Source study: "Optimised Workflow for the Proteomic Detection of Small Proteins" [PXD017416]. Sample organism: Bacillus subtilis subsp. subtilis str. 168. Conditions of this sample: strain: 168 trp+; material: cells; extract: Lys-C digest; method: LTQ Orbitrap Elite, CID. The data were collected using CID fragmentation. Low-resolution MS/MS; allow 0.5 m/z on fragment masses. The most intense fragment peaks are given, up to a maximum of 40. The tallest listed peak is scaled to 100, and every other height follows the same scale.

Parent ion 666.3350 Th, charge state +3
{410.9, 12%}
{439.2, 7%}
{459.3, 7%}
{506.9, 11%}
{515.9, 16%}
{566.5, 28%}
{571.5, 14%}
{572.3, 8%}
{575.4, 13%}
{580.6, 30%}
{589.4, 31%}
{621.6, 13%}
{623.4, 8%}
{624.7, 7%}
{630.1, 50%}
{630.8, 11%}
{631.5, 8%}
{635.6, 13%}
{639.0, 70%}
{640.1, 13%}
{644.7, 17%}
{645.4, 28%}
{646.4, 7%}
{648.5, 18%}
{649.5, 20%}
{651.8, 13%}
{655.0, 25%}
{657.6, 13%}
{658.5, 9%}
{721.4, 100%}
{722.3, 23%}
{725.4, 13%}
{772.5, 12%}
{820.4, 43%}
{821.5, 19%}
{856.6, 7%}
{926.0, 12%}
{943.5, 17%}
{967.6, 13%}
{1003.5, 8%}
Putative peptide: NMRLGVTGNSFVGPQYEK
Confidence: 0.90
Calculated mass: 1995.9836 Da | Error: -0.2 ppm | Taxon: Bacillus subtilis | Precursor neutral mass: 1995.983 Da
Explained peaks:
- y7^2+, 410.9
- y3, 439.2
- b10-18^2+, 506.9
- b10^2+, 515.9
- b11^2+, 589.4
- b12-18^2+, 630.1
- b12^2+, 639.0
- y6, 721.4
- y6 isotope, 722.3
- b7, 772.5
- y7, 820.4
- y7 isotope, 821.5
- b17^2+, 926.0
- b9, 943.5
- y8, 967.6